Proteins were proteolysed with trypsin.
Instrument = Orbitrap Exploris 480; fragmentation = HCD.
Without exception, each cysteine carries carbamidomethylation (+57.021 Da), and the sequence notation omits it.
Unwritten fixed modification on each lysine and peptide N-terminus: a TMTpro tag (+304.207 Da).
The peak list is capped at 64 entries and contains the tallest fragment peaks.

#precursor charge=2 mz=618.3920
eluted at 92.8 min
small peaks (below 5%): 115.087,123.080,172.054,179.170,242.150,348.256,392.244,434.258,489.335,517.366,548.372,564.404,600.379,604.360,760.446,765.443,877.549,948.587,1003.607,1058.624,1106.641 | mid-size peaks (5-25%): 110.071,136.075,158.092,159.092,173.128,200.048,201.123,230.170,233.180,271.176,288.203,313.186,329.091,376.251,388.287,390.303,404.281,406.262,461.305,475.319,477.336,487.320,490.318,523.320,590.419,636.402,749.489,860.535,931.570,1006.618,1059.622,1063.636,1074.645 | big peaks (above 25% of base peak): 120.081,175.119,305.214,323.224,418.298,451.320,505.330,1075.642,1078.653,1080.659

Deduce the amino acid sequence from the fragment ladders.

Precursor m/z 618.3920 at 2+ works out to 1234.769 Da neutral mass.

y series (read from the C-terminus; start 19.018, water plus a proton):
y1 175.119: +156.101 = R
y2 288.203: +113.084 = L/I
y ion 600.379: +312.176 = residues not identified by this step
y ion 860.535: +260.156 = a gap consistent with F + L/I
Interval from the last y ion to the full peptide (MH+): 375.24 = A with the terminal +304.21

Reading from the N-terminal end, the b series starts at a proton (1.007):
b1 376.251: +375.244 = A with the terminal +304.21
b2 523.320: +147.069 = F
b3 636.402: +113.082 = L/I
b4 749.489: +113.087 = L/I
b5 877.549: +128.060 = Q
b6 948.587: +71.038 = A
Gap between the last b ion and the whole peptide (MH+, less water): 269.18 = a gap consistent with L/I + R

matched_peptide = AFLLQALR; calculated_mass = 1234.772 Da. The steps do not tell L from I, so the letters chosen there are not shown by the ladders.

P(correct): 98%
Matched peaks: imm F (120.081) | y(1)-NH3 (158.092) | y(1) (175.119) | y(2)-NH3 (271.176) | y(2) (288.203) | tag ion (305.214) | a(1) (348.256) | b(1) (376.251) | b(2) (523.320) | y(5) (600.379) | b(3) (636.402) | b(4) (749.489) | y(7) (860.535) | b(5) (877.549) | b(6) (948.587)